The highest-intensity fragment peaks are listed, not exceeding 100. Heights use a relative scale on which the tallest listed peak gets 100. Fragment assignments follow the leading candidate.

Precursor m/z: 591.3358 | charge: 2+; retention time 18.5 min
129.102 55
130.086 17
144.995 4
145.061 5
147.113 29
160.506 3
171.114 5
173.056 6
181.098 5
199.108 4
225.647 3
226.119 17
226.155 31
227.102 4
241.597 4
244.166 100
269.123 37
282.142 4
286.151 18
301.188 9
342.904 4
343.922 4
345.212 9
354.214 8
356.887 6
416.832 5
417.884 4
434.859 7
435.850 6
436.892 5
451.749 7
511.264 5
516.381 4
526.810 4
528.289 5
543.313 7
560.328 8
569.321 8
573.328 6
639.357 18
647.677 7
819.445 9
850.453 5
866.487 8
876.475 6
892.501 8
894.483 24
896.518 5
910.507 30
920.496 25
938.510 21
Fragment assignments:
y1 +K	147.113
y2 +P	244.166
y3 +T	345.212
y5 +PT	543.313
y8 +PQK	896.518
y9²⁺ +R	526.810
b2 +ER	286.151
b4 +PQ	511.264
b5 +K	639.357
b8 +PTT	938.510
y1-H2O	129.102
y1-NH3	130.086
y2-H2O	226.155
b2-NH3	269.123
b7-H2O	819.445
b8-H2O	920.496
a8	910.507
int(PT-CO)	171.114
int(PT-H2O)	181.098
int(PT)	199.108
int(PQ)	226.119
int(PQK)	354.214
Candidate: ERPQKPTTPK
Est. probability: 99%
Runners-up: -
Calculated monoisotopic mass: 1180.6564 Da
Precursor error: +0.5 ppm
Matched intensity: 72%
Bonds covered: 7 of 9

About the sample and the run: Enzyme used for proteolysis: trypsin. Instrument used: Q Exactive.